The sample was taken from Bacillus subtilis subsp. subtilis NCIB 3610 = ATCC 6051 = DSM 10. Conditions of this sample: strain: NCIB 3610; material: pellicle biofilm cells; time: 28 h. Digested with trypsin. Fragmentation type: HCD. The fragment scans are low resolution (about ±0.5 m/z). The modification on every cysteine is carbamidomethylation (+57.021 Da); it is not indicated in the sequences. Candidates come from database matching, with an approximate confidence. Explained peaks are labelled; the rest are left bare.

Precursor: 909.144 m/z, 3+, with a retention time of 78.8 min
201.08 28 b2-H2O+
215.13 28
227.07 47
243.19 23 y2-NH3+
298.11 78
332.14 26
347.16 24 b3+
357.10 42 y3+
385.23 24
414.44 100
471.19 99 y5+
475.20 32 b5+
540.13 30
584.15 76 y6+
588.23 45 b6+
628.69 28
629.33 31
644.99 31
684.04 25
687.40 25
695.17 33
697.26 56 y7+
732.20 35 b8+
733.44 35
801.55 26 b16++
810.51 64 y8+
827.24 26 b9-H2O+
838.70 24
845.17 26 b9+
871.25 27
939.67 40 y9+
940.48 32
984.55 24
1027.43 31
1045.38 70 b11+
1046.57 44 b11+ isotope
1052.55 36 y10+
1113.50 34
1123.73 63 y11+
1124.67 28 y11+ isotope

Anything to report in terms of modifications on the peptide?
Yes, it is modified: oxidation on M1.

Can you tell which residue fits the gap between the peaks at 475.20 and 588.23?
gap=113.03; residue=leucine or isoleucine (L/I); residue mass=113.08

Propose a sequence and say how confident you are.
M(ox)AQAGIGSIEAPEAMEALELLLGGPLK, high

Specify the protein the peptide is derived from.
Polyketide synthase PksN (pksN, O31782), residues 5411 to 5437.